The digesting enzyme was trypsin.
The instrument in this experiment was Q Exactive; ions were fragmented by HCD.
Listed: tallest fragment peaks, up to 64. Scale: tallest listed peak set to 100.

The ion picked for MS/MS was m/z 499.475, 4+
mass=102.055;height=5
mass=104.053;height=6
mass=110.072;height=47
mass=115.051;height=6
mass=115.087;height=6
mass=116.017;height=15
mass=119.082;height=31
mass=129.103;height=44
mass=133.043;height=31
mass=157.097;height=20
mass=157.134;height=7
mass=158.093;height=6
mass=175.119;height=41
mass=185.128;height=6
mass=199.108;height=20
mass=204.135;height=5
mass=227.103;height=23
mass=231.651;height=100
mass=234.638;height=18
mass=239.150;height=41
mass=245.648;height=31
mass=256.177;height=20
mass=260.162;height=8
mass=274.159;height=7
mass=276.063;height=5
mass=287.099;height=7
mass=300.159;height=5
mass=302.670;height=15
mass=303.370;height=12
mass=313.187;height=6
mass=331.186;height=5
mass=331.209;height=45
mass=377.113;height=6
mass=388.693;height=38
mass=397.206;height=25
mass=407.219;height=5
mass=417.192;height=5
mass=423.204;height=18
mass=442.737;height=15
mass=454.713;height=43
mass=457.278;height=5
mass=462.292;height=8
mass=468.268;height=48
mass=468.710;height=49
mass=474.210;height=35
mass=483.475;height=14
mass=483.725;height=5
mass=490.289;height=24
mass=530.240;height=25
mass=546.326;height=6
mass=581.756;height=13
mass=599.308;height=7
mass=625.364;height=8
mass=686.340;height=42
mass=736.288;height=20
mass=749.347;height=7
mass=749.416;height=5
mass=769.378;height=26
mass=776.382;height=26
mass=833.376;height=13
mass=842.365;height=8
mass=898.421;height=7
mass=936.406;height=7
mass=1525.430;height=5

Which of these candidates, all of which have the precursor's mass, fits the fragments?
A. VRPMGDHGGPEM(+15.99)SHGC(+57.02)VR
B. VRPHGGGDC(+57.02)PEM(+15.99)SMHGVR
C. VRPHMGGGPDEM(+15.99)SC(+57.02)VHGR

Result: B, VRPHGGGDC(+57.02)PEM(+15.99)SMHGVR. For the b and y ions, the match counts are 2 for A, 20 for B and 6 for C.

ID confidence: 99%
Peaks accounted for: y1 175.119, y3 331.209, y4 468.268, y4++ 234.638, y5 599.308, y5++ 300.159, y6 686.340, y7 833.376, y7++ 417.192, y9++ 530.240, b2 256.177, b4 490.289, b4++ 245.648, b5++ 274.159, b6++ 302.670, b8 776.382, b8++ 388.693, b9 936.406, b9++ 468.710, b11++ 581.756, y1-NH3 158.093, y7-CH4SO 769.378, y8-CH4SO 898.421, b2-NH3 239.150, a4 462.292, parent-CH4SO++++ 483.475, int GG 115.051, int GV-CO 129.103, int GV 157.097, int PE-CO 199.108, int PE 227.103, int DC(+57.02) 276.063, int GGGD 287.099, imm. E 102.055, imm. M 104.053, imm. H 110.072, imm. C(cam) 133.043, parent-CH4SO++++ isotope 483.725